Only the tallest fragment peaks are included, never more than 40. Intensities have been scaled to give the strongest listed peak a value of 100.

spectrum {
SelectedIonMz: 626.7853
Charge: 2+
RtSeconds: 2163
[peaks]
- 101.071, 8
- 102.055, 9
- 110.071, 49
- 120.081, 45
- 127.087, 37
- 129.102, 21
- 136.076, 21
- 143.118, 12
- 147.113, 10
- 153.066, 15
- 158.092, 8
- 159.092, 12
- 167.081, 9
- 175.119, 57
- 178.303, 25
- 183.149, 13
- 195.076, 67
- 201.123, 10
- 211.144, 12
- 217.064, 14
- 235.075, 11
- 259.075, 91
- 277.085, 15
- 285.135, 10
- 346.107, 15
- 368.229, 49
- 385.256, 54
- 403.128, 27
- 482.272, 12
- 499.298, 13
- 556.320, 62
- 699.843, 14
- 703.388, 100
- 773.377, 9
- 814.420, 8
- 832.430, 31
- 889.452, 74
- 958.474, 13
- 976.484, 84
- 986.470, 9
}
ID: (+42.01)-SM(+15.99)SGEFGNPLR
Estimated probability: 0.99
Elemental formula: C52H81N15O19S
Precursor mass error: +0.5 ppm
Backbone bonds with an ion: 8 of 10
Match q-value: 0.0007
Source protein: Rab6 (O3P69_007569, A0AAW0UXT0)
Taxon: Scylla paramamosain
Order taken from the database: S1-M2, P9-L10
Fragment matches:
- 175.119: y1
- 385.256: y3
- 499.298: y4
- 556.320: y5
- 703.388: y6
- 832.430: y7
- 889.452: y8
- 976.484: y9
- 277.085: b2
- 158.092: y1-NH3
- 368.229: y3-NH3
- 482.272: y4-NH3
- 814.420: y7-H2O
- 958.474: y9-H2O
- 259.075: b2-H2O
- 346.107: b3-H2O
- 403.128: b4-H2O
- 102.055: a1
- 183.149: PL-CO internal
- 211.144: PL internal
- 217.064: M(+15.99)S-H2O internal
- 235.075: M(+15.99)S internal
- 120.081: imm F

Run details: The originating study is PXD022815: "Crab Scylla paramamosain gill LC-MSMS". Sample from Scylla paramamosain. The protease here was trypsin. The mass spectrometer used was Orbitrap Fusion Lumos, with HCD as the fragmentation method.